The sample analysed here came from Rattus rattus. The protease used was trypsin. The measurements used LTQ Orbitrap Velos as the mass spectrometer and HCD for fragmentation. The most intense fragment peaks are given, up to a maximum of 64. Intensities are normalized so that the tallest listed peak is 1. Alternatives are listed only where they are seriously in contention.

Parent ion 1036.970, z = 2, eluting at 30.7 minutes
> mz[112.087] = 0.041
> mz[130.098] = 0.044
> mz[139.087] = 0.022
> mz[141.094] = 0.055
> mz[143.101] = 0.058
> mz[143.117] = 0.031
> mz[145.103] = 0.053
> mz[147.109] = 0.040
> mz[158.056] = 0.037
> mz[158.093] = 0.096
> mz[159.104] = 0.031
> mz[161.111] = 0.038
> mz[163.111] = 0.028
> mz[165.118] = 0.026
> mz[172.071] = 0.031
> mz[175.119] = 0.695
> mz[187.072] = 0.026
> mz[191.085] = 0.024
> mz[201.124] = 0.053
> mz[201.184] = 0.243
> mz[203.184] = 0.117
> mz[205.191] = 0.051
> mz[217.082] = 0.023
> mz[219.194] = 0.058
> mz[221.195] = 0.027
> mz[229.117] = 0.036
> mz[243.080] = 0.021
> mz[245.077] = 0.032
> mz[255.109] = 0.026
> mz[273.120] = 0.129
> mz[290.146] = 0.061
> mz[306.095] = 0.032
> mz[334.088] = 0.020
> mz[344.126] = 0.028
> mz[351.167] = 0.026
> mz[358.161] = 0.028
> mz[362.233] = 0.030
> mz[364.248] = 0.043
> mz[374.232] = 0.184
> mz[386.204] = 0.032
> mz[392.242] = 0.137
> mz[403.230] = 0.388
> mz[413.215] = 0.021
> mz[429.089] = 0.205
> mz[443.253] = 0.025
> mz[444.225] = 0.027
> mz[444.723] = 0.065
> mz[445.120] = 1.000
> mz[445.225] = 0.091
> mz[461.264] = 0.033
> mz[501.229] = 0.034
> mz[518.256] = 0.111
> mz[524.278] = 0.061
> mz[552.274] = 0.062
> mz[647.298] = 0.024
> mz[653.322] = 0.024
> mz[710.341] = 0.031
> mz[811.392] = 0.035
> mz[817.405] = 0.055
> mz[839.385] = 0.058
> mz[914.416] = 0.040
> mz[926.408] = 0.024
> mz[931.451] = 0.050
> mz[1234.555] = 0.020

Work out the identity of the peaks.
{"175.119": "y1+", "290.146": "y2+", "403.230": "y3+", "518.256": "y4+", "647.298": "y5+", "817.405": "y7+", "931.451": "y8+", "1234.555": "y11+", "392.242": "b1+", "552.274": "b2+", "653.322": "b3+", "710.341": "b4+", "839.385": "b5+", "926.408": "b6+", "158.093": "y1-NH3+", "273.120": "y2-NH3+", "386.204": "y3-NH3+", "501.229": "y4-NH3+", "914.416": "y8-NH3+", "364.248": "a1+", "524.278": "a2+", "811.392": "a5+", "172.071": "internal-NG", "187.072": "internal-GE", "201.124": "internal-DI-CO", "217.082": "internal-ES", "229.117": "internal-DI", "245.077": "internal-ED", "358.161": "internal-LED", "112.087": "immonium R-NH3"}

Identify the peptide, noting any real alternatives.
1. (+304.21)-SC(+57.02)TGESSENGLEDIDR (0.99)

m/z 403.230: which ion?
What appears at m/z 403.230 is y3+, namely the last 3 residues (IDR), charge 1+.

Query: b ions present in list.
b1, b2, b3, b4, b5 and b6.

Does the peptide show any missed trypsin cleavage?
None.